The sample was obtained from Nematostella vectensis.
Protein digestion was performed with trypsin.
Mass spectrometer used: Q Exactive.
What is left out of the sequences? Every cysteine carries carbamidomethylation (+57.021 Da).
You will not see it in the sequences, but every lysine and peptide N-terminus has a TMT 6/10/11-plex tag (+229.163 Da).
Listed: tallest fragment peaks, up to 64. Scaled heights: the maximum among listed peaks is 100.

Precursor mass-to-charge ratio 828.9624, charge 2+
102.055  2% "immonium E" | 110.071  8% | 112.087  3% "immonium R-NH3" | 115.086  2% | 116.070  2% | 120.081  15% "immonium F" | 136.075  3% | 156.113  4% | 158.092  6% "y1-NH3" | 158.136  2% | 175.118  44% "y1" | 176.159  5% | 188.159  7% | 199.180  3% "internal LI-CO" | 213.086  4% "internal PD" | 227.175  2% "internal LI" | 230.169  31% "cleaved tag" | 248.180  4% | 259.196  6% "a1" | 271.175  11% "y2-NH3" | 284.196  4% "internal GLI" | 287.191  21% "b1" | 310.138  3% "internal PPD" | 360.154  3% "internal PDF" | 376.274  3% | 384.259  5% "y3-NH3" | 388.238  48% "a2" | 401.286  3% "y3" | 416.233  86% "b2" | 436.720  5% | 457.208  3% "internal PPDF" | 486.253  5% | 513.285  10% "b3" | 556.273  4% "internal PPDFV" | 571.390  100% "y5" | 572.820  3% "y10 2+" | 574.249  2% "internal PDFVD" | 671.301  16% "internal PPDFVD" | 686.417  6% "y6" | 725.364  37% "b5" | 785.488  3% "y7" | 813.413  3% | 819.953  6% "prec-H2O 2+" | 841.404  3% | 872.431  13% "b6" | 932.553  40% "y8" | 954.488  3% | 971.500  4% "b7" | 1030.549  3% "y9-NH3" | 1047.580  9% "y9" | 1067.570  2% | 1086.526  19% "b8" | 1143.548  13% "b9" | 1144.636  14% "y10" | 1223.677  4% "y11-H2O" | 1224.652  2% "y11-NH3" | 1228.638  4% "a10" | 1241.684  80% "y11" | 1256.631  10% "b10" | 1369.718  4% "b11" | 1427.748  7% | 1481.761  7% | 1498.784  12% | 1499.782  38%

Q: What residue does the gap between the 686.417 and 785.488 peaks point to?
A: The match is valine (V): gap 99.071, residue mass 99.068.

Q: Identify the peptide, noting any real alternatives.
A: GEPPDFVDGLILR (secure)

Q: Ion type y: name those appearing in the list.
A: y1, y3, y5, y6, y7, y8, y9, y10 and y11.

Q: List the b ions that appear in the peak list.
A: b1, b2, b3, b5, b6, b7, b8, b9, b10 and b11.